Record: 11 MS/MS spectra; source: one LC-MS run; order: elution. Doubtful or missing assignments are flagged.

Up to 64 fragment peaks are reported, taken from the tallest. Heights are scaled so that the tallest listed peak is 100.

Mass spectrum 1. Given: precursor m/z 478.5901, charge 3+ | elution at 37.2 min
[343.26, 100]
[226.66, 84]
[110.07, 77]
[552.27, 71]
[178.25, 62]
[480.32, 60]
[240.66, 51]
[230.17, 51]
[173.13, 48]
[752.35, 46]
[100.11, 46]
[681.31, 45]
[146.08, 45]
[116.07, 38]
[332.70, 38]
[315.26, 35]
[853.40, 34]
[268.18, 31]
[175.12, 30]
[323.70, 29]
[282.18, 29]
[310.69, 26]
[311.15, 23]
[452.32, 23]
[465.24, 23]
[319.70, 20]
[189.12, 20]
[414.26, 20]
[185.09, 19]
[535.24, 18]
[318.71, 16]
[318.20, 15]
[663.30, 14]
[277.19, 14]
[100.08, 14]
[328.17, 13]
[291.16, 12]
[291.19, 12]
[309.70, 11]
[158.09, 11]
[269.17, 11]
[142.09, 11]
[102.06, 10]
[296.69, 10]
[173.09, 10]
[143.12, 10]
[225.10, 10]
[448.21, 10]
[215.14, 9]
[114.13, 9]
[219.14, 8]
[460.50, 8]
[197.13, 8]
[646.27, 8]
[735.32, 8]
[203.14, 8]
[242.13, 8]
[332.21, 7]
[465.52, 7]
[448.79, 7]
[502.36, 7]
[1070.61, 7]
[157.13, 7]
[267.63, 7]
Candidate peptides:
  [TMT6plex]-LHTTAESHH[Oxidation]R - 75%
Peak assignments: imm. E = 102.06, imm. H = 110.07, y1-NH3 = 158.09, internal TA = 173.09, y1 = 175.12, internal SH = 225.10, whole tag = 230.17, b2 2+ = 240.66, y4-H2O 2+ = 267.63, b3-H2O 2+ = 282.18, b3 2+ = 291.19, y2-NH3 = 311.15, a1 = 315.26, y2 = 328.17, b4-H2O 2+ = 332.70, b1 = 343.26, y3-NH3 = 448.21, a2 = 452.32, y3 = 465.24, b2 = 480.32, y4-NH3 = 535.24, y4 = 552.27, y5-H2O = 663.30, y5 = 681.31, y6-NH3 = 735.32, y6 = 752.35, y7 = 853.40

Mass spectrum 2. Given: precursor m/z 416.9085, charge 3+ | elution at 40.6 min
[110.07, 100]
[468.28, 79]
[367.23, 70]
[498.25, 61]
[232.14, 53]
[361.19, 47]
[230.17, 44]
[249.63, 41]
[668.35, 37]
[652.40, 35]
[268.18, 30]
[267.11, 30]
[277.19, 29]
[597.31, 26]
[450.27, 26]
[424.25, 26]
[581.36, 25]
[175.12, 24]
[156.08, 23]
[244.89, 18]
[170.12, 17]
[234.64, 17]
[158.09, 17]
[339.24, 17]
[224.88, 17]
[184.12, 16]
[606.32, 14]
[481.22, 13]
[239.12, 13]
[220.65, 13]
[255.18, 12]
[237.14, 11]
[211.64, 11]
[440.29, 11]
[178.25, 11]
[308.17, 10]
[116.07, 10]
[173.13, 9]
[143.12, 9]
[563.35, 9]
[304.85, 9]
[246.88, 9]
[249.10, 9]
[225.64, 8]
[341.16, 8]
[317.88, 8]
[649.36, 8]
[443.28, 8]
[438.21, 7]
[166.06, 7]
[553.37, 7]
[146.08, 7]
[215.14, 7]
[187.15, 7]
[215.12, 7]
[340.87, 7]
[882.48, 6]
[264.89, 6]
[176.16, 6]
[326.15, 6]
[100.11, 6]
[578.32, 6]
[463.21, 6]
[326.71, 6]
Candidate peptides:
  [TMT6plex]-HTIAVHEGR - 99%
Peak assignments: imm. H = 110.07, y1-NH3 = 158.09, y1 = 175.12, b1 2+ = 184.12, internal TI-CO = 187.15, y2-NH3 = 215.12, internal TI = 215.14, b2-H2O 2+ = 225.64, whole tag = 230.17, y2 = 232.14, b2 2+ = 234.64, internal VH = 237.14, internal HE-CO = 239.12, internal HE-H2O = 249.10, y4 2+ = 249.63, internal HE = 267.11, internal AVH = 308.17, b4 2+ = 326.71, a1 = 339.24, y3 = 361.19, b1 = 367.23, a2 = 440.29, b2-H2O = 450.27, b2 = 468.28, y4-NH3 = 481.22, y4 = 498.25, a3 = 553.37, b3-H2O = 563.35, b3 = 581.36, y5 = 597.31, b4 = 652.40, y6 = 668.35, y8 = 882.48

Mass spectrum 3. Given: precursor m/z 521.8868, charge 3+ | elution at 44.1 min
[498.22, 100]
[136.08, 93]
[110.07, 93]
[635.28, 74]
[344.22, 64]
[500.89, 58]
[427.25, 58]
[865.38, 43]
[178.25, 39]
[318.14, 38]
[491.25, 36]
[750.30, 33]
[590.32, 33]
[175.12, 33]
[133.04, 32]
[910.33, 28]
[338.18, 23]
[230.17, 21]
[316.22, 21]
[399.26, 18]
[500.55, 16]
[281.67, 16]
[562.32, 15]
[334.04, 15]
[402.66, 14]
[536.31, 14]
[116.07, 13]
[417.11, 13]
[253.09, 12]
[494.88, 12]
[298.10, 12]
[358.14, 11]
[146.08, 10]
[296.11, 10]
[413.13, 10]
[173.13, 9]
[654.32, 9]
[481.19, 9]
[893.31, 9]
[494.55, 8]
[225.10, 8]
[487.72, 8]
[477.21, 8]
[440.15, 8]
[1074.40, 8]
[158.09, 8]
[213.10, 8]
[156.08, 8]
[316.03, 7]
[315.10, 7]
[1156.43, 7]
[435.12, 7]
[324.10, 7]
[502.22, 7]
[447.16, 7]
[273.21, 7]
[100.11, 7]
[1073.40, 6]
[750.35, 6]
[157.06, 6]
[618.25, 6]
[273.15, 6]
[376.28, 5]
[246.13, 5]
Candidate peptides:
  [TMT6plex]-NM[Oxidation]YC[Carbamidomethyl]DHC[Carbamidomethyl]YR - 99%
Peak assignments: imm. H = 110.07, imm. C(cam) = 133.04, imm. Y = 136.08, y1-NH3 = 158.09, y1 = 175.12, internal DH-CO = 225.10, whole tag = 230.17, internal DH = 253.09, internal YC[Carbamidomethyl]-CO = 296.11, internal HC[Carbamidomethyl] = 298.10, a1 = 316.22, y4 2+ = 318.14, internal YC[Carbamidomethyl] = 324.10, y2 = 338.18, b1 = 344.22, internal C[Carbamidomethyl]DH = 413.13, b2-CH4SO = 427.25, y6-NH3 2+ = 447.16, y3-NH3 = 481.19, b2 = 491.25, y3 = 498.22, p-CH4SO 3+ = 500.55, b3-CH4SO = 590.32, y4-NH3 = 618.25, y4 = 635.28, b3 = 654.32, y5 = 750.30, b4-CH4SO = 750.35, b5-CH4SO = 865.38, y6-NH3 = 893.31, y6 = 910.33, y7 = 1073.40, y7 iso1 = 1074.40, y8-CH4SO = 1156.43

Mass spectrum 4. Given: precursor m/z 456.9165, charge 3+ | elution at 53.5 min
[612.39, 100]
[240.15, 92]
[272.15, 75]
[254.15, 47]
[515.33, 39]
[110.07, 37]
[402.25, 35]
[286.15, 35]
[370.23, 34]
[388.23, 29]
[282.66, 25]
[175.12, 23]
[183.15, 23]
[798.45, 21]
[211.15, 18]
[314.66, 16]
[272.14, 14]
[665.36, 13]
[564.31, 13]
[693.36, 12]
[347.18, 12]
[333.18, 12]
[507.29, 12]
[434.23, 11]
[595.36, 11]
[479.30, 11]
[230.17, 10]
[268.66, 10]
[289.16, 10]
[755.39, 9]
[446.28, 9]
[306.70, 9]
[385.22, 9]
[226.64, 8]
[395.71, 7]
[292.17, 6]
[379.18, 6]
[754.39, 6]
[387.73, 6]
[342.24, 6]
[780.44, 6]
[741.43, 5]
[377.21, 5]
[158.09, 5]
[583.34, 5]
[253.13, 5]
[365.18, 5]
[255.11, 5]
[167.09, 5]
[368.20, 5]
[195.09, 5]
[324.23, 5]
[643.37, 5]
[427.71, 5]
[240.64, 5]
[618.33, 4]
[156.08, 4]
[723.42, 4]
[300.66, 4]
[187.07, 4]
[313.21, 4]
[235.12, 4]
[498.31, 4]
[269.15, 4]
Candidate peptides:
  [TMT6plex]-M[Oxidation]GHGEPLLNR - 99%
Peak assignments: imm. H = 110.07, y1-NH3 = 158.09, internal GH-CO = 167.09, y1 = 175.12, internal PL-CO = 183.15, internal GE = 187.07, internal GH = 195.09, internal PL = 211.15, whole tag = 230.17, y2-NH3 = 272.14, b3 2+ = 286.15, y2 = 289.16, y5 2+ = 306.70, b4 2+ = 314.66, internal PLL = 324.23, b2-CH4SO = 370.23, b1 = 377.21, b5 2+ = 379.18, y3-NH3 = 385.22, y3 = 402.25, b6 2+ = 427.71, b2 = 434.23, y4-NH3 = 498.31, b3-CH4SO = 507.29, y4 = 515.33, b4-CH4SO = 564.31, y5-NH3 = 595.36, y5 = 612.39, b5-CH4SO = 693.36, y6-H2O = 723.42, y6 = 741.43, y7-H2O = 780.44, y7 = 798.45

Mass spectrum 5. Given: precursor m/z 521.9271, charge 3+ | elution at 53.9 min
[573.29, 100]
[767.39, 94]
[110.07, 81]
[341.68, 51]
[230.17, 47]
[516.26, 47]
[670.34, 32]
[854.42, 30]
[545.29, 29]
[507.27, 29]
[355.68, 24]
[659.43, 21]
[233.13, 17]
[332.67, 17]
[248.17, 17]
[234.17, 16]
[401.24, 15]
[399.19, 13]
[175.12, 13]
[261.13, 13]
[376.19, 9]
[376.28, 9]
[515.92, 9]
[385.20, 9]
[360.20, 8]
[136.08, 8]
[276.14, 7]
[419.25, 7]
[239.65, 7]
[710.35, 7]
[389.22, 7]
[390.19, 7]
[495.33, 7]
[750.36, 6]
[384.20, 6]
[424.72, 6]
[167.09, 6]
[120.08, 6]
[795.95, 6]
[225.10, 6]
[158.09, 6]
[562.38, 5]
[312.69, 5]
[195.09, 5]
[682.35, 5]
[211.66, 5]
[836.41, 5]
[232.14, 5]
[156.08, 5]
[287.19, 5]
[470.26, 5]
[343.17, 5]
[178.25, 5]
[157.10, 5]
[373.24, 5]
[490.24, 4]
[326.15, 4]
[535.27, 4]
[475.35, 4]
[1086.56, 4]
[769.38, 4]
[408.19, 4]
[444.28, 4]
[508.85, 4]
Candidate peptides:
  [TMT6plex]-GNN[Deamidated]GHSPYFQGR - 99%
Peak assignments: imm. H = 110.07, imm. F = 120.08, imm. Y = 136.08, y1-NH3 = 158.09, internal GH-CO = 167.09, y1 = 175.12, internal GH = 195.09, internal HS = 225.10, whole tag = 230.17, y2 = 232.14, internal PY-CO = 233.13, internal PY = 261.13, internal FQ = 276.14, b1 = 287.19, y3-NH3 = 343.17, b5 2+ = 355.68, y3 = 360.20, a2 = 373.24, y6 2+ = 384.20, b6-H2O 2+ = 390.19, b6 2+ = 399.19, b2 = 401.24, internal PYF = 408.19, y4-NH3 = 490.24, y4 = 507.27, p-H2O 3+ = 515.92, b3 = 516.26, a4 = 545.29, b4 = 573.29, y5 = 670.34, a5 = 682.35, b5 = 710.35, y6-NH3 = 750.36, y6 = 767.39, y7-H2O = 836.41, y7 = 854.42

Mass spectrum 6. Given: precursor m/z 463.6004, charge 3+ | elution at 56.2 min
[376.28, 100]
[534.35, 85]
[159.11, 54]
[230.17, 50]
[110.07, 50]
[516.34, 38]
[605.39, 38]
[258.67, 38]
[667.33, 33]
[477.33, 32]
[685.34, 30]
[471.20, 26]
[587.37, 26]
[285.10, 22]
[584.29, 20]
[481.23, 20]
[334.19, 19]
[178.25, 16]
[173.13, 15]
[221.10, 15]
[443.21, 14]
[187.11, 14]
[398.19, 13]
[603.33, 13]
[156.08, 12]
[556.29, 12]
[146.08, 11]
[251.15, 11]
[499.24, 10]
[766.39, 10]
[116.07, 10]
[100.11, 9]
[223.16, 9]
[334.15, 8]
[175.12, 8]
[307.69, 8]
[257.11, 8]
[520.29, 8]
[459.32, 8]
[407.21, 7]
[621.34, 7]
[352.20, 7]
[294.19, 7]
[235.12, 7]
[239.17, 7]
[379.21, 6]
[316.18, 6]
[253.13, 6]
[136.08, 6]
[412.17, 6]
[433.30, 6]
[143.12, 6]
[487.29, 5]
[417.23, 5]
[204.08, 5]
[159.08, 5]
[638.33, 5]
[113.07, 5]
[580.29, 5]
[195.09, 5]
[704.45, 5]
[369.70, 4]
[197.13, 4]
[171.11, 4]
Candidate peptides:
  SVM[Oxidation]HLTVAGTK[TMT6plex] - 95%
Peak assignments: imm. H = 110.07, internal VA-CO = 143.12, internal GT = 159.08, a2 = 159.11, internal VA = 171.11, b2 = 187.11, internal HL-CO = 223.16, whole tag = 230.17, y2 2+ = 239.17, internal HL = 251.15, internal M[Oxidation]H-CO = 257.11, y3-H2O 2+ = 258.67, internal M[Oxidation]H = 285.10, y4-H2O 2+ = 294.19, b3 = 334.15, internal HLT-H2O = 334.19, internal HLT = 352.20, y1 = 376.28, internal M[Oxidation]HL = 398.19, b4-CH4SO = 407.21, a4 = 443.21, y2-H2O = 459.32, b4 = 471.20, y2 = 477.33, internal M[Oxidation]HLT = 499.24, y3-H2O = 516.34, b5-CH4SO = 520.29, y3 = 534.35, a5 = 556.29, b5 = 584.29, y4-H2O = 587.37, y4 = 605.39, b6-CH4SO = 621.34, b6-H2O = 667.33, b6 = 685.34, y5 = 704.45, b7-H2O = 766.39

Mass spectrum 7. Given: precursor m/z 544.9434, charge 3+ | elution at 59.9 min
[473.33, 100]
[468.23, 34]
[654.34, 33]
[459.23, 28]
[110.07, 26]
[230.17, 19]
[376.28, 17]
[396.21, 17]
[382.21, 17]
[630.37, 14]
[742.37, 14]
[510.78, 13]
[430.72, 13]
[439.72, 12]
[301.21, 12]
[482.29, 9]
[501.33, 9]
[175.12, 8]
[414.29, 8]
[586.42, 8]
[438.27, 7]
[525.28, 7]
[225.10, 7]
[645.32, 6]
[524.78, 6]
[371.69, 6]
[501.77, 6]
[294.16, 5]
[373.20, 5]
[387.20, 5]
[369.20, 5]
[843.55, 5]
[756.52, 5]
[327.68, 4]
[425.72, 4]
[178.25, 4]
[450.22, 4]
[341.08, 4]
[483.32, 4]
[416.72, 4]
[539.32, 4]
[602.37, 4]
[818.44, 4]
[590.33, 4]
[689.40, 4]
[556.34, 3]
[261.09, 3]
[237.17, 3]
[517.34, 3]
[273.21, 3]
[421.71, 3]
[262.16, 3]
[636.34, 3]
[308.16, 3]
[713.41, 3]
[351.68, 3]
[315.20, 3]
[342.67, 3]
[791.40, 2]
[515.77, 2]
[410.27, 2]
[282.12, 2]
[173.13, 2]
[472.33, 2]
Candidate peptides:
  [TMT6plex]-ALSEM[Oxidation]NPM[Dioxidation]LGHR - 90%
Peak assignments: imm. H = 110.07, y1 = 175.12, whole tag = 230.17, a1 = 273.21, b1 = 301.21, y3 = 369.20, y6 2+ = 371.69, b2 = 414.29, a3 = 473.33, y4 = 482.29, b3-H2O = 483.32, b3 = 501.33, a4 = 602.37, b4 = 630.37, y5 = 645.32, b5-CH4SO = 713.41, y6 = 742.37

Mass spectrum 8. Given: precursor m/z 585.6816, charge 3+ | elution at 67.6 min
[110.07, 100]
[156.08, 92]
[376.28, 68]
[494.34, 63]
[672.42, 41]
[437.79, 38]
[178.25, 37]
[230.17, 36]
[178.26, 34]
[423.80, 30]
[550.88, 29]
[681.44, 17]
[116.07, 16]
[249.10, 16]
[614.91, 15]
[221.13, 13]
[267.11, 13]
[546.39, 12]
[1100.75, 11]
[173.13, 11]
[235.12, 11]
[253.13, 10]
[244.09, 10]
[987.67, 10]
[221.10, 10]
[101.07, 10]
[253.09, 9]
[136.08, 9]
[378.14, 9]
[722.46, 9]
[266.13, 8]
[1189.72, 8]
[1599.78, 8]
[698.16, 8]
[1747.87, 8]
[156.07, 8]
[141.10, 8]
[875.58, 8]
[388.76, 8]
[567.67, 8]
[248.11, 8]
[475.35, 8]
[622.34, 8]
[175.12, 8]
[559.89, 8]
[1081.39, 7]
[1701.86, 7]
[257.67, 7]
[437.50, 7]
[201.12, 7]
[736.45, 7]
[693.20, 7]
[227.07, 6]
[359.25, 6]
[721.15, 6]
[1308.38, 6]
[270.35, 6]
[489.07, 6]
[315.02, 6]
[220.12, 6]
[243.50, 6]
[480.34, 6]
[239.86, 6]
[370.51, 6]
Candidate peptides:
  [TMT6plex]-K[TMT6plex]TSVLLQDQQH - 99%
Peak assignments: imm. Q = 101.07, imm. H = 110.07, y1 = 156.08, whole tag = 230.17, internal QD = 244.09, y2-H2O = 266.13, y2-NH3 = 267.11, b4 2+ = 437.79, b5 2+ = 494.34, b6 2+ = 550.88, b7 2+ = 614.91, b8 2+ = 672.42, b9 2+ = 736.45, b5 = 987.67, b6 = 1100.75

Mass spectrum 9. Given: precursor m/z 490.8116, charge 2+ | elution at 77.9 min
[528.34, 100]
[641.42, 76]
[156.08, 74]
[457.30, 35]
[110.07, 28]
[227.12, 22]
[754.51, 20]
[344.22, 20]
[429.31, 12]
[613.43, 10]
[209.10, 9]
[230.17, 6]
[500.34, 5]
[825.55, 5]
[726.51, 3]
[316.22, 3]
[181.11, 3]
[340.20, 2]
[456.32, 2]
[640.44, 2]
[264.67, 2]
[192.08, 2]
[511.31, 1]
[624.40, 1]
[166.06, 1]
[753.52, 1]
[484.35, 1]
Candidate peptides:
  [TMT6plex]-NIAIIAH - 99%
Peak assignments: imm. H = 110.07, y1 = 156.08, y2-H2O = 209.10, y2 = 227.12, whole tag = 230.17, a1 = 316.22, y3 = 340.20, b1 = 344.22, a2 = 429.31, b2 = 457.30, a3 = 500.34, b3-NH3 = 511.31, b3 = 528.34, a4 = 613.43, b4-NH3 = 624.40, b4 = 641.42, a5 = 726.51, b5 = 754.51, b6 = 825.55

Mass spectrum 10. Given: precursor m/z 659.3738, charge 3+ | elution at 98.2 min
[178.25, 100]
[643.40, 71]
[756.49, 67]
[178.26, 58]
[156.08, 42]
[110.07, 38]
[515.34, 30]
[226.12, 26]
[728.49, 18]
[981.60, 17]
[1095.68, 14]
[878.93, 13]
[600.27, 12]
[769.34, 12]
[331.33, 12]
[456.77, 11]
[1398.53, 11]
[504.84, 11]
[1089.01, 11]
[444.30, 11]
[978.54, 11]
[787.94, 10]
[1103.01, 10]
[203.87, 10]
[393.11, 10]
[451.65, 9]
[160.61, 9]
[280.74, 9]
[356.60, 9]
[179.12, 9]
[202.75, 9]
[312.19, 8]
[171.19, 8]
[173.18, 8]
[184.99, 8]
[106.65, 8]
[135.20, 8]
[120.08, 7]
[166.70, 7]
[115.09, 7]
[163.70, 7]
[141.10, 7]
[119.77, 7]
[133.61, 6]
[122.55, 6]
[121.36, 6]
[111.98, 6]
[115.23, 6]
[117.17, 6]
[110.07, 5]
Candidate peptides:
  [TMT6plex]-TLAAGLPQILHQSNFH - 85%
Peak assignments: imm. H = 110.07, imm. F = 120.08, y1 = 156.08, b2 = 444.30, b3 = 515.34, b5 = 643.40, a6 = 728.49, b6 = 756.49, y6 = 769.34, b8 = 981.60

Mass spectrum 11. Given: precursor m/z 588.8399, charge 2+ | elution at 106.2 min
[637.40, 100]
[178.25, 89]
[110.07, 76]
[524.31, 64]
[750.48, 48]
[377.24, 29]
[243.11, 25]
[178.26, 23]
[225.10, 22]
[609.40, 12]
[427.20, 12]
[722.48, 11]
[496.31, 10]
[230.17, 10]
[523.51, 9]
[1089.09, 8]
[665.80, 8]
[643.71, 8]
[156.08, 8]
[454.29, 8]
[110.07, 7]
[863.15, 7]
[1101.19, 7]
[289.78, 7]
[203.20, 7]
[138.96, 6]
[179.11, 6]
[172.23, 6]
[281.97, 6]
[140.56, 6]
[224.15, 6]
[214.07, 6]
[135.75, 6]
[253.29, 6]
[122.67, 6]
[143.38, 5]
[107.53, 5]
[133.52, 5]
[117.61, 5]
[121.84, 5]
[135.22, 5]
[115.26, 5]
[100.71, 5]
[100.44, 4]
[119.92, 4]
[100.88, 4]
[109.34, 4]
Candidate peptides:
  [TMT6plex]-FFLIPSHS - 95%
Peak assignments: imm. H = 110.07, y2-H2O = 225.10, whole tag = 230.17, y2 = 243.11, b1 = 377.24, y4 = 427.20, a2 = 496.31, b2 = 524.31, a3 = 609.40, b3 = 637.40, a4 = 722.48, b4 = 750.48

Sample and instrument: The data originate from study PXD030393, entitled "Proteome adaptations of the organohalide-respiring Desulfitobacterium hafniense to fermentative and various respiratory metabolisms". Source organism: Desulfitobacterium hafniense DCB-2. Recorded for this sample: strain: DCB-2; material: cells; extract: OFF-Gel peptide fraction; fraction: 10. The proteins underwent trypsin digestion. Instrument: Orbitrap Fusion Lumos (fragmentation by HCD).